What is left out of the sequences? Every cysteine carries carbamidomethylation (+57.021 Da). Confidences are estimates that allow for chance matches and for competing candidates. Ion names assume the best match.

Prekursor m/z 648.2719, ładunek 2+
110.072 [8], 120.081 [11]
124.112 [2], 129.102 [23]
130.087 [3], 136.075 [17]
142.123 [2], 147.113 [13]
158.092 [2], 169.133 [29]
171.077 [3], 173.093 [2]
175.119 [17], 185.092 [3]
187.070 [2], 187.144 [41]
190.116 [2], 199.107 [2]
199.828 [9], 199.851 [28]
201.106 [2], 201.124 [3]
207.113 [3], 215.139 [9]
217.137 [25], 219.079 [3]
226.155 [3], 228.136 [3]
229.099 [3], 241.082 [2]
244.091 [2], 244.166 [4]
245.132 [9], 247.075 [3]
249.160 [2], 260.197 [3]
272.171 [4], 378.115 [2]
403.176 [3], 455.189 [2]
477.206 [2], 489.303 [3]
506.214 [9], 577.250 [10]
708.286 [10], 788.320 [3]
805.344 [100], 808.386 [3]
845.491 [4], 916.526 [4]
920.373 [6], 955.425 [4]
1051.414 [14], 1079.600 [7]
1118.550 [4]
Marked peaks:
175.119  y1 +R
506.214  y4 +GCN
577.250  y5 +A
708.286  y6 +M
805.344  y7 +P
403.176  y7++
920.373  y8 +D
1051.414  y9 +M
245.132  b2 +LM
158.092  y1-NH3
788.320  y7-NH3
217.137  a2
201.106  internal PM-CO
219.079  internal MD-CO
229.099  internal PM
247.075  internal MD
378.115  internal MMD
Candidates:
#1 LMMDPMAGCNR (99%)
Chemical formula: C50H86N16O16S4
Calculated mass: 1294.5291 Da
Precursor error: +0.1 ppm
Bonds covered: 7 of 10
From protein: Heterogeneous nuclear ribonucleoprotein Q isoform X1 (LOC408775, A0A7M7L8S5)
Location: 194-204
Species: Apis mellifera

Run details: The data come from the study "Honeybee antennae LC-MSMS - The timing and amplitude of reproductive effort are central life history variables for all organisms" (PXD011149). Origin (species): Apis mellifera. Nurse bee antennae homogenized in liquid nitrogen, urea/thiourea/CHAPS lysis, trypsin digestion, high pH reversed-phase fractionation into 7 fractions; nano-LC-MS/MS on Q Exactive HF with EASY-nLC 1200; label-free quantification in PEAKS. The digest was prepared with trypsin.